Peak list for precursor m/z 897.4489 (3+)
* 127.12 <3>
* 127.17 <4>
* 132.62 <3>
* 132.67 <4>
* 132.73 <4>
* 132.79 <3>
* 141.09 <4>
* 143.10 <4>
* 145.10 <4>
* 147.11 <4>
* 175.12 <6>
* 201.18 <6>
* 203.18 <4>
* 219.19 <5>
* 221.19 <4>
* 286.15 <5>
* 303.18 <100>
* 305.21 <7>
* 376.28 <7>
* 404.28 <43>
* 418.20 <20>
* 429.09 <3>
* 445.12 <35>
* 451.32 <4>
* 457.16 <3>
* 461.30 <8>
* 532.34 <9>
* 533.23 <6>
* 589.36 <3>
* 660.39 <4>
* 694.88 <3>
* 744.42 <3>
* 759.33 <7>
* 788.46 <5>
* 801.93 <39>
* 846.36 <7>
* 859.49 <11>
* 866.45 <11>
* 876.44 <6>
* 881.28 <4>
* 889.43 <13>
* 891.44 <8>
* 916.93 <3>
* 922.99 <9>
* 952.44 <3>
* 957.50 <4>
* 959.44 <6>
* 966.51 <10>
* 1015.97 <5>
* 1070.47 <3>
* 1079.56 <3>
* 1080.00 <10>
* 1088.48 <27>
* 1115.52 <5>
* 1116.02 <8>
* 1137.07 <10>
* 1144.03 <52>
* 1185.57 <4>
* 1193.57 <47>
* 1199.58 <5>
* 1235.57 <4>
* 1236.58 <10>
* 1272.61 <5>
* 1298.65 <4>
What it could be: {"[+304.2054]-VGAGAGAAPFREVDEISPEDDQR": 0.99}
Modifications: an iTRAQ 8-plex tag on the N-terminus
Chemical formula: C107[13C]7H180N33[15N]O41
Monoisotopic mass: 2689.3250 Da
Precursor error: -0.1 ppm
Intensity explained: 70%
Backbone bonds with an ion: 17 of 22
Source protein: RNA-binding protein 15 (Rbm15, M0R3Z8)
Order taken from the database: G6-A7, P9-E12, P18-E19
Annotated peaks: 175.12 = y1; 286.15 = y2-NH3; 303.18 = y2; 305.21 = tag ion; 376.28 = a1; 404.28 = b1; 418.20 = y3; 457.16 = PEDD internal; 461.30 = b2; 532.34 = b3; 533.23 = y4; 589.36 = b4; 660.39 = b5; 694.88 = b12^2+; 744.42 = b13^2+; 759.33 = y6; 788.46 = b7; 801.93 = b14^2+; 846.36 = y7; 859.49 = b8; 866.45 = b15^2+; 891.44 = prec-H2O^3+; 922.99 = b16^2+; 957.50 = b17-H2O^2+; 959.44 = y8; 966.51 = b17^2+; 1015.97 = y18^2+; 1070.47 = y9-H2O; 1079.56 = b19^2+; 1080.00 = y20^2+; 1088.48 = y9; 1115.52 = y21^2+; 1116.02 = y21^2+ isotope; 1137.07 = b20^2+; 1144.03 = y22^2+; 1185.57 = b21-H2O^2+

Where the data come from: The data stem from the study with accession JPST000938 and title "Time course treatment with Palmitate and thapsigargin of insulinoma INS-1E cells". Origin (species): Rattus rattus. Sample conditions: material: INS-1E insulinoma cells; strain: INS-1E. enzyme=trypsin. Acquisition: HCD on LTQ Orbitrap Velos.